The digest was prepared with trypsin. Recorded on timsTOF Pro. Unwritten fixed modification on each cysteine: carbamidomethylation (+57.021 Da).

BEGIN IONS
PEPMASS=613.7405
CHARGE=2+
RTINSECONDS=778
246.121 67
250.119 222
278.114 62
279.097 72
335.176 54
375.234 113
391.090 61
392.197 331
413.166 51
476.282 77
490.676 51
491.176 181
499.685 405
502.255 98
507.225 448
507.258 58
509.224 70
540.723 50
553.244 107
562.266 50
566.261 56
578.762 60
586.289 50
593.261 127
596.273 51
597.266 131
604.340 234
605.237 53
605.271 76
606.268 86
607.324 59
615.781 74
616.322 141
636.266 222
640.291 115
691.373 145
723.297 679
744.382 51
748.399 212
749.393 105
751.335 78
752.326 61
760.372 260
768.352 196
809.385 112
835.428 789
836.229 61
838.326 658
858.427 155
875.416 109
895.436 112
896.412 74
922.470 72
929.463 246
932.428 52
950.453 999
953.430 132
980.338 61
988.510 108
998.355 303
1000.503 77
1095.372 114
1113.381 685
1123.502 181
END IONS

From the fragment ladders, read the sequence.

The neutral mass of the precursor (m/z 613.7405, 2+) is 1225.466 Da.

y ions, from the C-terminus, starting at water plus a proton (19.018):
y? 335.176: +316.158 = a gap (residues unknown)
y? 392.197: +57.021 = G
y? 507.225: +115.028 = a mass that would fit D
y? 636.266: +129.041 = E
y? 723.297: +87.031 = S
y? 838.326: +115.029 = D
y? 998.355: +160.029 = C(+57.02)
y? 1113.381: +115.026 = D
Delta (MH+ - last y): 113.09 = L/I

Partial sequence: LDCDSE<115.028>G<316.158>. Read L as L or I.

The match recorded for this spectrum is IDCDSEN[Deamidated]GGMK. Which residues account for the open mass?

115.028 = N[Deamidated] (calculated 115.027)
316.158 = GMK (calculated 316.157)
Whole peptide: calculated 1225.459 Da, measured 1225.466.

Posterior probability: 0.99
Labelled peaks: 1113.381 y10; 723.297 y7; 838.326 y8; 507.225 y5; 499.685 y9^2+; 392.197 y4; 998.355 y9; 636.266 y6; 1095.372 y10-H2O; 391.090 internal DCD; 980.338 y9-H2O; 335.176 y3; 490.676 y9-H2O^2+